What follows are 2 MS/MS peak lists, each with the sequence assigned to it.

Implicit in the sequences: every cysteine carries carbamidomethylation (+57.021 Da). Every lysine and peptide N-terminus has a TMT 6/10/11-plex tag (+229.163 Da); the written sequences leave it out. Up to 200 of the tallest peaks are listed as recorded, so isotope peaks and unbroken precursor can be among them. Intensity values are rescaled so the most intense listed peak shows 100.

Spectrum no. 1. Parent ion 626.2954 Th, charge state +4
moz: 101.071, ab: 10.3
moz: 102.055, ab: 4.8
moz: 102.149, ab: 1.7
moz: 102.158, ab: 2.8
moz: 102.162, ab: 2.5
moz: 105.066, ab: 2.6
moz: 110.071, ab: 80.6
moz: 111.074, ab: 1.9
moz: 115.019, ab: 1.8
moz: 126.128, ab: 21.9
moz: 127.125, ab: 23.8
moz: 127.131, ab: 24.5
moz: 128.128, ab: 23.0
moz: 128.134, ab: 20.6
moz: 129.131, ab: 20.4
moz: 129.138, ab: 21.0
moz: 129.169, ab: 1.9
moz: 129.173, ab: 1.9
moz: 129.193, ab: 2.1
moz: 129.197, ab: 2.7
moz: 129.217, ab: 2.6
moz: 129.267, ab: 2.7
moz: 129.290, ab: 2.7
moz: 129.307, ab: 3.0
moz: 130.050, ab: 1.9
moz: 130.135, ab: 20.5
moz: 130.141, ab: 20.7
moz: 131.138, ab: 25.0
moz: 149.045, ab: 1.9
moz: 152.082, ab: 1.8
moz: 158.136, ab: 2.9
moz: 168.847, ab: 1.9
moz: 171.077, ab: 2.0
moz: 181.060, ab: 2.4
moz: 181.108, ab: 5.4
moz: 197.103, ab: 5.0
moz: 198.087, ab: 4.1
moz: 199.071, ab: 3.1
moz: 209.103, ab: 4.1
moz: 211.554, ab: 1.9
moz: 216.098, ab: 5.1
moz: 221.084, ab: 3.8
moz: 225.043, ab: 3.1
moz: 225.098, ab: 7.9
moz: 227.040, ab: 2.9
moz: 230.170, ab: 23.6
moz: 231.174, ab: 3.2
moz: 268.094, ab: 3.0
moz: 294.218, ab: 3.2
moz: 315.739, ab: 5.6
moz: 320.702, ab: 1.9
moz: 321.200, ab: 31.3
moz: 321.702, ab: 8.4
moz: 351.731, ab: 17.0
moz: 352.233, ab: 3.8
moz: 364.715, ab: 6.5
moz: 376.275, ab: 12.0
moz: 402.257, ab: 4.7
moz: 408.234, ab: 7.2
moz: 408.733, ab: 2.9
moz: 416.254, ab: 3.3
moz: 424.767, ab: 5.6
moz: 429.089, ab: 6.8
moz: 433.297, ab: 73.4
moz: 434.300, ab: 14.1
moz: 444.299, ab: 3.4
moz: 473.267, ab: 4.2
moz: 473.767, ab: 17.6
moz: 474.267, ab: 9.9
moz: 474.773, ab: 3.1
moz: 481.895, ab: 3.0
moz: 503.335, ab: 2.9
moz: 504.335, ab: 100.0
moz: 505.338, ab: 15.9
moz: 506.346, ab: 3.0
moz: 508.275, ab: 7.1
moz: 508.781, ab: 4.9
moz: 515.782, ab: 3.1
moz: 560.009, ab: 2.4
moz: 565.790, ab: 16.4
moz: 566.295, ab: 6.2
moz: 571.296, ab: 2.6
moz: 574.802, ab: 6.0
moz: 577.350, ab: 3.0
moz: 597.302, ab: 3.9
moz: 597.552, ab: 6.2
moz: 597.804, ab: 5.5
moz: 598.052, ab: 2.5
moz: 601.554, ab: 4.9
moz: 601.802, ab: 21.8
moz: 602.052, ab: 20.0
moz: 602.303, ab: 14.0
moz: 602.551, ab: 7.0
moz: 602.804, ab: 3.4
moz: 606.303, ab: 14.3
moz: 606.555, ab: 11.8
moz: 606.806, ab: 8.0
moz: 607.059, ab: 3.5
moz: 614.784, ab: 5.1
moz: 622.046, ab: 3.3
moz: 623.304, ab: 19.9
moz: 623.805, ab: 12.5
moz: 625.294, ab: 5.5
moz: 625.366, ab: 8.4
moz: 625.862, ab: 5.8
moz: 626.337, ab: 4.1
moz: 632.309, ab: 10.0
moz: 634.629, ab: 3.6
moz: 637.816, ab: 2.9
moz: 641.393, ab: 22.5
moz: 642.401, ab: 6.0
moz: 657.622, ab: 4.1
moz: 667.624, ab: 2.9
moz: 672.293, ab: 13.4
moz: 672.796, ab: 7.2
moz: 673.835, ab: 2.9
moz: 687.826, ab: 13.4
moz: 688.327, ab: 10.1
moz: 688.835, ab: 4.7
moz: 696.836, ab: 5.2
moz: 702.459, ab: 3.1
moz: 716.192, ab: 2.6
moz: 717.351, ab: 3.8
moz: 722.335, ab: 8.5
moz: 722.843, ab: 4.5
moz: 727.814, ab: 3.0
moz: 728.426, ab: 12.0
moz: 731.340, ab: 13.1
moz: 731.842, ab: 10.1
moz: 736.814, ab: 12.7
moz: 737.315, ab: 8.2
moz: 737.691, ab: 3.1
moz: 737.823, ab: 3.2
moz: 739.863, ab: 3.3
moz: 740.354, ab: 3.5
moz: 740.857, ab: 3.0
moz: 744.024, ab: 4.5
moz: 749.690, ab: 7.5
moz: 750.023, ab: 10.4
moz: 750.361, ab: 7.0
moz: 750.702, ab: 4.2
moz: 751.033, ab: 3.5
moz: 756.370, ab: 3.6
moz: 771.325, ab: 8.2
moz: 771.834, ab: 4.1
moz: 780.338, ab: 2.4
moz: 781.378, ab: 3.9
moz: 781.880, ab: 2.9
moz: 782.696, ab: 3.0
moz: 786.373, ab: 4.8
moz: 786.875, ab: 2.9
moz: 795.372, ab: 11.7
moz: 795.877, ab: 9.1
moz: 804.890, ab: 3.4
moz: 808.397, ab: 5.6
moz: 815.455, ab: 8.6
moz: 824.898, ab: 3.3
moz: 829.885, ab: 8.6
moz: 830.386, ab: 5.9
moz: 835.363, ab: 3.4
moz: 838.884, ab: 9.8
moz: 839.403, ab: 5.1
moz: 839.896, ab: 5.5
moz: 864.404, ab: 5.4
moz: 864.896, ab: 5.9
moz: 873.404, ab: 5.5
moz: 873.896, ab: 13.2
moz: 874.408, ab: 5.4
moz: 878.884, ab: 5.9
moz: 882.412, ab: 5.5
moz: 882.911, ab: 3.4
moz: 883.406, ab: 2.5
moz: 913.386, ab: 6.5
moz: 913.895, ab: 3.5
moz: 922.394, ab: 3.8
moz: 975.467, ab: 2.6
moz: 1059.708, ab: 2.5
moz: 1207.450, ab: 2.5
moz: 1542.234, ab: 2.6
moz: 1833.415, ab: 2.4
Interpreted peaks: 376.275 y1 +K; 433.297 y2 +G; 504.335 y3 +A; 641.393 y4 +H; 321.200 y4(2+); 728.426 y5 +S; 364.715 y5(2+); 815.455 y6 +S; 408.234 y6(2+); 515.782 y8(2+) +SQ; 637.816 y10(2+) +DE; 294.218 b1(2+) +K; 702.459 b2 +D; 351.731 b2(2+); 416.254 b3(2+) +E; 473.767 b4(2+) +D; 614.784 b6(2+) +S(+79.97)D; 672.293 b7(2+) +D; 736.814 b8(2+) +E; 571.296 y9-18(2+); 508.275 b5-98(2+); 565.790 b6-98(2+); 623.304 b7-98(2+); 687.826 b8-98(2+); 727.814 b8-18(2+); 731.340 b9-98(2+); 771.325 b9-18(2+); 795.372 b10-98(2+); 838.884 b11-98(2+); 922.394 b12-18(2+); 601.802 p-98(4+); 181.108 int HA-28; 197.103 int SH-28; 198.087 int SQ-18; 209.103 int HA; 216.098 int SQ; 225.098 int SH; 101.071 Q immonium; 102.055 E immonium; 110.071 H immonium; 230.170 whole tag; 126.128 tag reporter; 127.125 tag reporter; 127.131 tag reporter; 128.128 tag reporter; 128.134 tag reporter; 129.131 tag reporter; 129.138 tag reporter; 130.135 tag reporter; 130.141 tag reporter; 131.138 tag reporter; 111.074 H immonium M+1; 231.174 whole tag M+1; 321.702 y4(2+) M+1; 352.233 b2(2+) M+1; 408.733 y6(2+) M+1; 434.300 y2 M+1; 474.267 b4(2+) M+1; 474.773 b4(2+) M+2; 505.338 y3 M+1; 508.781 b5-98(2+) M+1; 566.295 b6-98(2+) M+1; 602.052 p-98(4+) M+1; 602.303 p-98(4+) M+2; 602.551 p-98(4+) M+3; 623.805 b7-98(2+) M+1; 642.401 y4 M+1; 672.796 b7(2+) M+1; 688.327 b8-98(2+) M+1; 731.842 b9-98(2+) M+1; 737.315 b8(2+) M+1; 795.877 b10-98(2+) M+1
First choice: KDEDS(+79.97)DDESQSSHAGK
Posterior probability: 99%
Matched intensity: 69%
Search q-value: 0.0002
Precursor neutral mass: 2501.152 Da
Residues the ladder does not order: S5-D6, S9-Q10

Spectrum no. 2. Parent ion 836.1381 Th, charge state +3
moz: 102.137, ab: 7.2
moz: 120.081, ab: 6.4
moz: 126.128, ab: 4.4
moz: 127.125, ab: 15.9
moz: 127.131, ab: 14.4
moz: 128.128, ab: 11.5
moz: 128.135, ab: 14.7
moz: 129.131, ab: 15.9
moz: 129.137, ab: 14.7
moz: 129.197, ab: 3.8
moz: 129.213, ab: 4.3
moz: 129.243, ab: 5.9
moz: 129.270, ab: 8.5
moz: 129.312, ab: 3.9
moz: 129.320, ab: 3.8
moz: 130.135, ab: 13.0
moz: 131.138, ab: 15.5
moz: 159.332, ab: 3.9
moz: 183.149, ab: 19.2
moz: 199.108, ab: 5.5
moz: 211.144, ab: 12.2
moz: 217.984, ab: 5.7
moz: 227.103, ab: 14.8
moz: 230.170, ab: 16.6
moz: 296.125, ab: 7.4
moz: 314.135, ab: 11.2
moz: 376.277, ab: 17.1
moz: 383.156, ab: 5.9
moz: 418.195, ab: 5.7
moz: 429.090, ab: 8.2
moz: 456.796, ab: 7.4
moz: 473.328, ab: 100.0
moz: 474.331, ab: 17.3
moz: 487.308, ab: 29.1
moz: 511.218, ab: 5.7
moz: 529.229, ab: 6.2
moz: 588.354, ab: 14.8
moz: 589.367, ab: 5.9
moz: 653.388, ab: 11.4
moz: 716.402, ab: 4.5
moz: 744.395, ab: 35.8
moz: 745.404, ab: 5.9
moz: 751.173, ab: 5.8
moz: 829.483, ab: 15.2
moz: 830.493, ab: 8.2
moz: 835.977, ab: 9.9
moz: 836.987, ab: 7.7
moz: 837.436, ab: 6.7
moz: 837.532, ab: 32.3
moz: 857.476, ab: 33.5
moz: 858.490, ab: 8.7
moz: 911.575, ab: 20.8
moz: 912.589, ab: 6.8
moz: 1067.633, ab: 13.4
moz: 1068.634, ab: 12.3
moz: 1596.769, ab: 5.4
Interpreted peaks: 376.277 y1 +K; 473.328 y2 +P; 588.354 y3 +D; 911.575 y6 +PLI; 487.308 b3 +GSL; 744.395 b5 +PC; 857.476 b6 +I; 716.402 a5; 829.483 a6; 183.149 int LP-28; 199.108 int PE-28; 211.144 int LP; 227.103 int PE; 296.125 int PES-18; 314.135 int PES; 529.229 int PESSQ; 230.170 whole tag; 126.128 tag reporter; 127.125 tag reporter; 127.131 tag reporter; 128.128 tag reporter; 128.135 tag reporter; 129.131 tag reporter; 129.137 tag reporter; 130.135 tag reporter; 131.138 tag reporter; 474.331 y2 M+1; 745.404 b5 M+1; 830.493 a6 M+1
First choice: GSLPCIPLPESSQPLIDPK
Posterior probability: 90%
Matched intensity: 71%
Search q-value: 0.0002
Precursor neutral mass: 2505.392 Da
Residues the ladder does not order: G1-L3, P4-C5, P7-Q13, P14-I16

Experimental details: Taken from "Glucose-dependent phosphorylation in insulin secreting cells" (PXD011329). Sampled organism(s): Rattus norvegicus. The protease here was trypsin. The measurements were made on LTQ Orbitrap Elite.